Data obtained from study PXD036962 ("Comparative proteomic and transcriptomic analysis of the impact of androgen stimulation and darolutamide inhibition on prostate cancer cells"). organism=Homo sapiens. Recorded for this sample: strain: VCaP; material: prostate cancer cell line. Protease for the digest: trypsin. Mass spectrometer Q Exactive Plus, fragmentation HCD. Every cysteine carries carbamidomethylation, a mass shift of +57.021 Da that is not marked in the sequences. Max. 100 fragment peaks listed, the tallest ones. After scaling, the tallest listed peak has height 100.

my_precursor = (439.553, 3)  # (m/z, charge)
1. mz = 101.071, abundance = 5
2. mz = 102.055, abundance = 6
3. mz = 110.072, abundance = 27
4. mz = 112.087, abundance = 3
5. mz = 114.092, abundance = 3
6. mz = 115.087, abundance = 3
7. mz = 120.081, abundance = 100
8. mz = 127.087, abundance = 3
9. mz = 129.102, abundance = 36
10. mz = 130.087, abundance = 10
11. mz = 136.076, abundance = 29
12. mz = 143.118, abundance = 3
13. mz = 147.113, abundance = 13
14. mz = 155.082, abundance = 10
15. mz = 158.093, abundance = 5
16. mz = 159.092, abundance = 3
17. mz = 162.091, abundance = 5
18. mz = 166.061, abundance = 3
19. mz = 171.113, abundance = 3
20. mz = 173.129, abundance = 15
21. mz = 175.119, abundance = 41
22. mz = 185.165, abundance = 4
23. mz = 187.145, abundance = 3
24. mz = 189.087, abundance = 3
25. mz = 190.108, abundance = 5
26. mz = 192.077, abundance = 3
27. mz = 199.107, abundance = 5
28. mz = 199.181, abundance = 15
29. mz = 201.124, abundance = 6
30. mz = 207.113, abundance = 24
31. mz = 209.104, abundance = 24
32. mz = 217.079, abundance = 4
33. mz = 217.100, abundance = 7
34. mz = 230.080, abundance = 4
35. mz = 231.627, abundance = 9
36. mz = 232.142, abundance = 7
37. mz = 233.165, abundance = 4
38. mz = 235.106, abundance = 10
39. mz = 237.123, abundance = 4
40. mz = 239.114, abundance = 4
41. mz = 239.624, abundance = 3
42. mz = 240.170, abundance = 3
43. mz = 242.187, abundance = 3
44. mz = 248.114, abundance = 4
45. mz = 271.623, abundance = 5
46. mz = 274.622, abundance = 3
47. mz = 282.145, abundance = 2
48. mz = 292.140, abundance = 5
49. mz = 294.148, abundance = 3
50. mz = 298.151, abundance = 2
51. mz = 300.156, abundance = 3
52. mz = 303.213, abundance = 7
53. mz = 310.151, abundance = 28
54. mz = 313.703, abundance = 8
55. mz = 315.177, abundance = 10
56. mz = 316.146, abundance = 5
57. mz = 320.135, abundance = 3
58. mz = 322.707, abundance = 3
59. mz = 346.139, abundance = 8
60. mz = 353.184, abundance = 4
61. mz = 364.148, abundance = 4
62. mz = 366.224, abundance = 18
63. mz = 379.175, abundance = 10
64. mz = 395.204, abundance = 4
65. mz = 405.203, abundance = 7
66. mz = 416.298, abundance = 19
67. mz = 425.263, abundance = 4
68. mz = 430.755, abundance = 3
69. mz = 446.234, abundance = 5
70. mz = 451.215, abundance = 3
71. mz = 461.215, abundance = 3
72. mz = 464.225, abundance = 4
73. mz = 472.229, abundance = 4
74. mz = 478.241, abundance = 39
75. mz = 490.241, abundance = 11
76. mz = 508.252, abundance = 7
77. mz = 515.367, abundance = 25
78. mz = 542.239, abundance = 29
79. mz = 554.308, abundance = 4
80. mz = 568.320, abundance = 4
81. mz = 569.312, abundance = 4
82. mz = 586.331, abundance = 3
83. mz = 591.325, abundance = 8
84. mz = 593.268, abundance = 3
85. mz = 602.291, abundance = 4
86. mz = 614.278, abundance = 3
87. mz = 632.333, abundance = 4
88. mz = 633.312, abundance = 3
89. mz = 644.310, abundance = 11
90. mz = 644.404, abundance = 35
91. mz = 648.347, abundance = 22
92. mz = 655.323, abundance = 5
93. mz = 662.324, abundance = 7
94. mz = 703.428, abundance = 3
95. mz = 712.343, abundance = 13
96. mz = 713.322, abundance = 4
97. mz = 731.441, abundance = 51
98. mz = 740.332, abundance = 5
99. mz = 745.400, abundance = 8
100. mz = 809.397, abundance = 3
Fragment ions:
| m/z | ion |
|---|---|
| 175.12 | y1 +R |
| 232.14 | y2 +G |
| 379.18 | y3 +M(ox) |
| 542.24 | y4 +Y |
| 271.62 | y4(2+) |
| 655.32 | y5 +I |
| 712.34 | y6 +G |
| 809.40 | y7 +P |
| 405.20 | y7(2+) |
| 209.10 | b2 +AH |
| 310.15 | b3 +T |
| 508.25 | b5 +PT |
| 662.32 | b7 +PG |
| 158.09 | y1-NH3 |
| 315.18 | y3-CH4SO |
| 478.24 | y4-CH4SO |
| 239.62 | y4-CH4SO(2+) |
| 591.33 | y5-CH4SO |
| 648.35 | y6-CH4SO |
| 745.40 | y7-CH4SO |
| 292.14 | b3-H2O |
| 490.24 | b5-H2O |
| 294.15 | b6-H2O(2+) |
| 644.31 | b7-H2O |
| 282.15 | int. TPT-H2O |
| 300.16 | int. TPT |
| 353.18 | int. PTPG |
| 110.07 | H immonium |
| 112.09 | R-NH3 immonium |
| 136.08 | Y immonium |
Peptide call: AHTPTPGIYM(ox)GR
Match confidence: almost certain
Close rivals: -
Chemical formula: C57H89N17O17S | Explained intensity: 39% | Neutral mass: 1315.637 Da